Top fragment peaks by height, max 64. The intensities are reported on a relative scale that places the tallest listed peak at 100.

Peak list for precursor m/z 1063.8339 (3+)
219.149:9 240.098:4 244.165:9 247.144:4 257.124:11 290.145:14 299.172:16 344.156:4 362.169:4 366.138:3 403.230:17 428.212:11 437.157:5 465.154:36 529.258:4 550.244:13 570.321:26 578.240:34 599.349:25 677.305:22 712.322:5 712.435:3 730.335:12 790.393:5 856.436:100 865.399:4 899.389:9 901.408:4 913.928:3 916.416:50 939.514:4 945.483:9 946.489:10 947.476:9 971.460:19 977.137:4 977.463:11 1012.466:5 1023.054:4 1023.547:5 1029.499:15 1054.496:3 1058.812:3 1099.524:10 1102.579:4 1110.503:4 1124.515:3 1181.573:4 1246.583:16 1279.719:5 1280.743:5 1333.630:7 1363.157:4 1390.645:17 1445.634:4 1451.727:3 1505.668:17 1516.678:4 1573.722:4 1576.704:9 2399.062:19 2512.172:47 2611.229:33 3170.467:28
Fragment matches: 257.124 = int QQ; 290.145 = y_2; 299.172 = b_2; 344.156 = int SQQ; 403.230 = y_3; 428.212 = b_3; 529.258 = b_4; 599.349 = y_5; 712.322 = b_6-H2O; 730.335 = b_6; 856.436 = y_7; 899.389 = b_7-NH3; 916.416 = b_7; 971.460 = y_8; 1012.466 = b_8-NH3; 1029.499 = b_8; 1099.524 = y_9; 1246.583 = y_10; 1333.630 = y_11; 1390.645 = y_12; 1505.668 = y_13; 1576.704 = y_14
Candidates:
- [Carbamidomethyl]-LQETSNWLLSQQQADGSFQDPC[Carbamidomethyl]PVLDR	70%
Neutral mass: 3188.480 Da

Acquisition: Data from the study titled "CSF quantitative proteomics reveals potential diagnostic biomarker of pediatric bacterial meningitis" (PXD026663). Organism of origin: Homo sapiens. Recorded for this sample: material: cerebrospinal fluid. Peptides were generated by digestion with trypsin. Instrument = Q Exactive. The software merged each recognised isotope cluster into one peak at charge 1.